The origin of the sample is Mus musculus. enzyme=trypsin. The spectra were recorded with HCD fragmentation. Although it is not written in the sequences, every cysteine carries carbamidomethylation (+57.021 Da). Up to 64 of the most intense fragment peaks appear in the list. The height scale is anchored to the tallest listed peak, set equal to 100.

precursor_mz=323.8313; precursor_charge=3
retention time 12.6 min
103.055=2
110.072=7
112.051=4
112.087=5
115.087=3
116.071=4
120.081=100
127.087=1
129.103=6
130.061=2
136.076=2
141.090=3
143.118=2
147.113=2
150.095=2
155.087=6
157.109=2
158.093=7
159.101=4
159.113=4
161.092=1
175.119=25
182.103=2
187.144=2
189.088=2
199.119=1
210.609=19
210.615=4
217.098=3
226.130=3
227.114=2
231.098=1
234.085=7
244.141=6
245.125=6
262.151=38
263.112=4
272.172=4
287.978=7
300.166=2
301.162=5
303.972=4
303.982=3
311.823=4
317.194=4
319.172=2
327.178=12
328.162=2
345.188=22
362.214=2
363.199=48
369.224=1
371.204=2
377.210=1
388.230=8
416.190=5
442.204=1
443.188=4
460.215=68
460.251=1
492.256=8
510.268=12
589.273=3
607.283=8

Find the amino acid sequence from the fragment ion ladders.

In neutral form, the 3+ precursor at m/z 323.8313 has a mass of 968.472 Da.

y series, read from the C-terminus, starting from water plus a proton (19.018):
y1 175.119: +156.101 = R
y2 262.151: +87.032 = S
y3 363.199: +101.048 = T
y4 510.268: +147.069 = F
Interval from the last y ion to the full peptide (MH+): 459.21 = a gap that this step does not resolve

b ions: N-terminus first, starting mass one proton (1.007):
b2 244.141: +243.134 = a gap (could be D + K, or R + S, in either order)
b3 345.188: +101.047 = T
b4 460.215: +115.027 = D
b5 607.283: +147.068 = F
How far from the last b ion to MH+ minus water? 344.19 = a gap that this step does not resolve

These steps get as far as {243.134}TDFTSR, leaving the gaps open.

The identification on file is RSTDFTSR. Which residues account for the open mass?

RS accounts for the 243.134 gap (calc. 243.133).
Peptide mass: 968.468 Da (calculated).

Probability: 0.99
Fragment assignments:
mz,ion
112.087,imm. R-NH3
120.081,imm. F
157.109,y1-H2O
158.093,y1-NH3
161.092,internal ST-CO
175.119,y1
182.103,y3(2+)
189.088,internal ST
226.130,b2-H2O
227.114,b2-NH3
244.141,b2
245.125,y2-NH3
262.151,y2
317.194,a3
327.178,b3-H2O
328.162,b3-NH3
345.188,b3
363.199,y3
442.204,b4-H2O
443.188,b4-NH3
460.215,b4
492.256,y4-H2O
510.268,y4
589.273,b5-H2O
607.283,b5